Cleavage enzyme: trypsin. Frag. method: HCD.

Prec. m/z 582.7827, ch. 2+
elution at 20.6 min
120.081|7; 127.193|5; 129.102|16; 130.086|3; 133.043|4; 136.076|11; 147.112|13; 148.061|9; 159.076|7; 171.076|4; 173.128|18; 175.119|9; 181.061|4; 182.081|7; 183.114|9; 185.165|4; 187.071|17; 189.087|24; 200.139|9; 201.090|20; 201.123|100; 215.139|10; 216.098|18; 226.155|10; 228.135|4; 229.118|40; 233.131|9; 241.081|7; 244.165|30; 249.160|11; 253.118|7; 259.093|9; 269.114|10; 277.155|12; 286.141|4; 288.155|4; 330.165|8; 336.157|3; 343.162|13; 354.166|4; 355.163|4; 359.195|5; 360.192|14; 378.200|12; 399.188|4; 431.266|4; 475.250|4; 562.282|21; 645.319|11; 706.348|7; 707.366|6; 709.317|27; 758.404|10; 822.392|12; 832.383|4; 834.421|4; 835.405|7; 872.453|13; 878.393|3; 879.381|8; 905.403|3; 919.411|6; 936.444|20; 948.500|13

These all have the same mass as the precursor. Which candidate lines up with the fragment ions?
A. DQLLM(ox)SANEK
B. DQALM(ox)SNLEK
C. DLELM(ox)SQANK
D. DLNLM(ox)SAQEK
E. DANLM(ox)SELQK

D (DLNLM(ox)SAQEK). b and y ions matched to peaks: 1 for A, 1 for B, 3 for C, 8 for D and 2 for E.

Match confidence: confident, 99%
Peak annotations: 129.102 y1-18, 130.086 y1-17, 147.112 y1, 201.123 a2, 229.118 b2, 343.162 b3, 355.163 y6^2, 475.250 y4, 562.282 y5, 645.319 y6-64, 709.317 y6, 758.404 y7-64, 919.411 y8-17, 936.444 y8